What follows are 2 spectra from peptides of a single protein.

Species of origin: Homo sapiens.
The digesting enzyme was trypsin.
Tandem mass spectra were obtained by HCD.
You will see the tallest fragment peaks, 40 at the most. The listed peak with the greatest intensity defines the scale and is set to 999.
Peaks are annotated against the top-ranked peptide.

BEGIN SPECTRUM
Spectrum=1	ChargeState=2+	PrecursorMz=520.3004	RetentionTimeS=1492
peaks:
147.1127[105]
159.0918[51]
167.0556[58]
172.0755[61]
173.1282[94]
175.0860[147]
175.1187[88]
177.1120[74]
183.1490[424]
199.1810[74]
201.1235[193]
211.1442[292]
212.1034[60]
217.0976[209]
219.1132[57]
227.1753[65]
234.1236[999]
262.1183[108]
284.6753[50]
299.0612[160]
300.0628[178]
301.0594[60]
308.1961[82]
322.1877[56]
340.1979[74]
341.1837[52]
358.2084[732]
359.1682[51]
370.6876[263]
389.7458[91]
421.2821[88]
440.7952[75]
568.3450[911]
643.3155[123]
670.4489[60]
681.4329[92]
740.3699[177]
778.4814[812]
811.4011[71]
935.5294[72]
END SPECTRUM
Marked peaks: y1 = 147.1127 | internal-PL-CO = 183.1490 | internal-PL = 211.1442 | internal-PN = 212.1034 | a2 = 234.1236 | b2 = 262.1183 | y5²⁺ = 284.6753 | internal-PLP = 308.1961 | y3-H2O = 340.1979 | y3-NH3 = 341.1837 | y3 = 358.2084 | b3 = 359.1682 | y7²⁺ = 389.7458 | internal-PLPL = 421.2821 | y5 = 568.3450 | y6 = 681.4329 | y7 = 778.4814
Best candidate: NFPLPLPNK
Confidence: 0.99

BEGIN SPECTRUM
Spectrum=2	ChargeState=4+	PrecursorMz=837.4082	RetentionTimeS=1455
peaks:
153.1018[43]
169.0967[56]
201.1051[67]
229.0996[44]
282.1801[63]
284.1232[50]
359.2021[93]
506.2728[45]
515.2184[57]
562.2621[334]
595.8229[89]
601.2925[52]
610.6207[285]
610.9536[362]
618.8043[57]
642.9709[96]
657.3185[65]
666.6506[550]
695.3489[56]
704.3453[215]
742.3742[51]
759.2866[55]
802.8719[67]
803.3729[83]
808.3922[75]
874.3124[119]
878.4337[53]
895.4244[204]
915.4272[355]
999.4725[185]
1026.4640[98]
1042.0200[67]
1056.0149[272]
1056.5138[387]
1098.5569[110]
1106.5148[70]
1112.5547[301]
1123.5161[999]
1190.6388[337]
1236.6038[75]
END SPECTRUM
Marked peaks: internal-PA = 169.0967 | internal-PM-CO = 201.1051 | internal-PM = 229.0996 | internal-PAL = 282.1801 | y3 = 359.2021 | y4 = 506.2728 | b4 = 515.2184 | y10²⁺ = 562.2621 | b15³⁺ = 610.6207 | b15³⁺ 13C = 610.9536 | y11²⁺ = 618.8043 | b16³⁺ = 642.9709 | b17³⁺ = 666.6506 | b18³⁺ = 704.3453 | b6 = 759.2866 | b13²⁺ = 802.8719 | b13²⁺ 13C = 803.3729 | y7 = 808.3922 | b7 = 874.3124 | y8 = 895.4244 | b15²⁺ = 915.4272 | b17²⁺ = 999.4725 | y9 = 1026.4640 | b18²⁺ = 1056.0149 | b18²⁺ 13C = 1056.5138 | b19²⁺ = 1112.5547 | y10 = 1123.5161 | y11 = 1236.6038
Best candidate: RENDEDDVHQRPLPQPALLPMSSNTFPSR
Confidence: 0.99

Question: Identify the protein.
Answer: Lymphocyte cytosolic protein 2 (LCP2, Q13094).

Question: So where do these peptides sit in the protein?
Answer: RENDEDDVHQRPLPQPALLPMSSNTFPSR (317-345), NFPLPLPNK (397-405).

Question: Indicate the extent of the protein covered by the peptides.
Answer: Residues covered: 38; residues in the protein: 533; coverage: 7%.